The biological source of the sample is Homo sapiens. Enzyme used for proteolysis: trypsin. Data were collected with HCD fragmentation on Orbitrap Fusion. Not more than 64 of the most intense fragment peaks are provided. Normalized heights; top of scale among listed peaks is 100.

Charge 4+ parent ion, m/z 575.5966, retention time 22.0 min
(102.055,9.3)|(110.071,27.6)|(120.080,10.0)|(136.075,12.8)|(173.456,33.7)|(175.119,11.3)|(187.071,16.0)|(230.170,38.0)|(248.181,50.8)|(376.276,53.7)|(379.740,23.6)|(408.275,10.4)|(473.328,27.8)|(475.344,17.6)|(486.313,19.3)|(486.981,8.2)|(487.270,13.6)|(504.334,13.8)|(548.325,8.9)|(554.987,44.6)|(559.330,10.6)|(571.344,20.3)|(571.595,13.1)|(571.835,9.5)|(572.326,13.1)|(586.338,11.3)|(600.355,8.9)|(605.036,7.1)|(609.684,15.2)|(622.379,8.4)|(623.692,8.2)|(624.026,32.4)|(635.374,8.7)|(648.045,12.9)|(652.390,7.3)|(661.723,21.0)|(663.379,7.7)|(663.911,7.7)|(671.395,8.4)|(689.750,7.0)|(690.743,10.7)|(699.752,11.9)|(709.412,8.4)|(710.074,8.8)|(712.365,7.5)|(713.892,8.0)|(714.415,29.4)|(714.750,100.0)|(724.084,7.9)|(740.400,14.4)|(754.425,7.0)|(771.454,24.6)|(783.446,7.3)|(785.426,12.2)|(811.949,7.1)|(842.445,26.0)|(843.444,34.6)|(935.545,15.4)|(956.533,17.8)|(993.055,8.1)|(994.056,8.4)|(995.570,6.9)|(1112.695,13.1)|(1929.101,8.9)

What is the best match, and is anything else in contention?
(+229.16)-QEVQELLK(+229.16)DREPK(+229.16)
Chance of being right: 99%

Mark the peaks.
immonium E 102.055, cleaved tag 230.170, y1 376.276, y4(2+) 379.740, y2 473.328, y8(3+) 486.313, b2 487.270, precursor-NH3(4+) 571.344, precursor-NH3(4+)+i 571.595, b3 586.338, y11(3+) 605.036, b11(3+) 609.684, y12(3+) 648.045, y7-NH3(2+) 663.911, b9(2+) 771.454, b5 843.444, b6 956.533

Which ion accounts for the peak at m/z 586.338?
It is b3 at m/z 586.338: the first 3 residues (QEV), charge 1+.